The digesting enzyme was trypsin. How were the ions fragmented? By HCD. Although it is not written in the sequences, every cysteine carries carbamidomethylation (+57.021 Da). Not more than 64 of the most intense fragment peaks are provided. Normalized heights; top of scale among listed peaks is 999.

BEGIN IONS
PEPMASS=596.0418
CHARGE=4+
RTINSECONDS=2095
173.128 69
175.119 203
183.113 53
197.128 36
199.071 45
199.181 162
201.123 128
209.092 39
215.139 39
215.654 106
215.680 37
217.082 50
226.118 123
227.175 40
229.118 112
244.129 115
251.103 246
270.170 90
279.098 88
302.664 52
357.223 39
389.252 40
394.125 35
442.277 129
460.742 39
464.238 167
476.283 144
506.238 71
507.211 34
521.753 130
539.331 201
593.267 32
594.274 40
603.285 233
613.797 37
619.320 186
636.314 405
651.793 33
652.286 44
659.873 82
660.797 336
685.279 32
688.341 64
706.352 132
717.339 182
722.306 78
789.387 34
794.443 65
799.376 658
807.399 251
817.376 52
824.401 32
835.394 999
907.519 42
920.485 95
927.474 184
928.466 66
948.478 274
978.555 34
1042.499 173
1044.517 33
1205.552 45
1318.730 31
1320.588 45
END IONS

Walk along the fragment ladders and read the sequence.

In neutral form, the 4+ precursor at m/z 596.0418 has a mass of 2380.138 Da.

The y series goes from the C-terminus, and its starting value is water plus a proton (19.018):
y1 175.119: +156.101 = R
y3 389.252: +214.133 = a gap consistent with L/I + T
y4 476.283: +87.031 = S
y5 636.314: +160.031 = C(+57.02)
y6 799.376: +163.062 = Y
y7 927.474: +128.098 = K
y8 1042.499: +115.025 = D
y9 1205.552: +163.053 = Y
y10 1320.588: +115.036 = D
Intact peptide (MH+) less the final y ion: 1060.56 = an unread stretch

b series | from N-terminus | start H+ (1.007):
b2 201.123: +200.116 = a gap consistent with L/I + S, or T + V
b3 357.223: +156.100 = R
b5 619.320: +262.097 = a gap consistent with D + F, or M + M
b6 706.352: +87.032 = S
b7 835.394: +129.042 = E
b8 948.478: +113.084 = L/I

b 948.478 plus y 1320.588 differs from the neutral mass plus two protons by 113.09 = L/I

Putting the steps together: (200.116 Da)R(262.097 Da)SELLDYDKYCS(214.133 Da)R. This is not a full sequence. L stands for leucine or isoleucine, which have the same mass.

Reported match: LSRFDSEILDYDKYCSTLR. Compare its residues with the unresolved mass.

LS accounts for the 200.116 gap (calc. 200.116).
FD accounts for the 262.097 gap (calc. 262.095).
TL accounts for the 214.133 gap (calc. 214.132).
Total: 2380.137 Da calculated, 2380.138 Da from the precursor.

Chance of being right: 99%
Ions assigned: {"a2": 173.128, "y1": 175.119, "b2-H2O": 183.113, "internal TL-H2O": 197.128, "internal SE-H2O": 199.071, "internal IL-CO": 199.181, "b2": 201.123, "internal TL": 215.139, "internal SE": 217.082, "internal IL": 227.175, "internal LD": 229.118, "internal DK": 244.129, "internal DY-CO": 251.103, "internal DY": 279.098, "b3": 357.223, "y3": 389.252, "internal DYD": 394.125, "y7++": 464.238, "y4": 476.283, "internal SRFD": 506.238, "internal LDYD": 507.211, "y8++": 521.753, "y9-H2O++": 594.274, "y9++": 603.285, "b5": 619.320, "y5": 636.314, "y10-H2O++": 651.793, "y10-NH3++": 652.286, "y10++": 660.797, "b6-H2O": 688.341, "b6": 706.352, "y11++": 717.339, "y6": 799.376, "a7": 807.399, "b7-H2O": 817.376, "b7": 835.394, "a8": 920.485, "y7": 927.474, "b8": 948.478, "y8": 1042.499, "y9": 1205.552, "y10": 1320.588}